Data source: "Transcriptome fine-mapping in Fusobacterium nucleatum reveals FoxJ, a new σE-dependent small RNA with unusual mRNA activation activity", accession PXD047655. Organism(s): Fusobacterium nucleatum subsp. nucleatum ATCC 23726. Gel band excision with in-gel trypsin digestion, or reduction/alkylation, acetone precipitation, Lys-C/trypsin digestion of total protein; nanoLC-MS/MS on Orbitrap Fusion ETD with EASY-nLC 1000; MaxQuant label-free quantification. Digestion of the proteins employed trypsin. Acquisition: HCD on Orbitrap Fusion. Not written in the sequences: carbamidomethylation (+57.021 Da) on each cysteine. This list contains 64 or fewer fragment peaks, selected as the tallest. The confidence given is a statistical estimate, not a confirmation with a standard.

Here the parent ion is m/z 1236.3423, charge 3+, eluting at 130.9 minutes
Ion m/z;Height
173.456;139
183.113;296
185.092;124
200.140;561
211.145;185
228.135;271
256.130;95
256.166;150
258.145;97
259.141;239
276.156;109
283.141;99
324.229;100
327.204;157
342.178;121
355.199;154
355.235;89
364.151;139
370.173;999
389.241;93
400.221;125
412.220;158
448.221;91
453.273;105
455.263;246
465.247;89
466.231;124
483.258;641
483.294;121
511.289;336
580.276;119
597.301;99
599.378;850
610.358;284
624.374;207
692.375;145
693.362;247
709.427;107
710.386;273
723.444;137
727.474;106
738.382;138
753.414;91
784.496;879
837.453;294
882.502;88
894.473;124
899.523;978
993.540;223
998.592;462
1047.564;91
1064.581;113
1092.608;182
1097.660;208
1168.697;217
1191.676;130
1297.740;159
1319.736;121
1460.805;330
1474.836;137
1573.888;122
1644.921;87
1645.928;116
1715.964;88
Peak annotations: 228.135 AVG internal, 256.130 PSA internal, 256.166 VGV internal, 258.145 y2-H2O, 276.156 y2, 324.229 PLI internal, 327.204 VVQ internal, 342.178 VQN internal, 355.199 PSAV internal, 355.235 y6-H2O 2+, 364.151 YEA internal, 370.173 PSGQ internal, 389.241 y3, 400.221 VN(+0.98)GK internal, 412.220 PSAVG internal, 453.273 PLIE internal, 483.258 PSGQL internal, 511.289 PSAVGV internal, 580.276 b6-H2O, 599.378 y5, 693.362 b7-H2O, 727.474 y6, 784.496 y7, 882.502 y8-NH3, 899.523 y8, 998.592 y9, 1097.660 y10, 1168.697 y11, 1297.740 y12, 1460.805 y13, 1573.888 y14, 1644.921 y15, 1645.928 y15 iso1, 1715.964 y16
First choice: EVPSGQLPSAVGVVVQNTGTAAAIYEAVVN(+0.98)GKPLIEK, very likely
Molecular formula: C165H272N42O54; Theoretical neutral mass: 3705.9829 Da; Mass error: +6.0 ppm; Species: Fusobacterium nucleatum; Precursor neutral mass: 3706.005 Da; Order taken from the database: E1-A21, P33-L34, E36-K37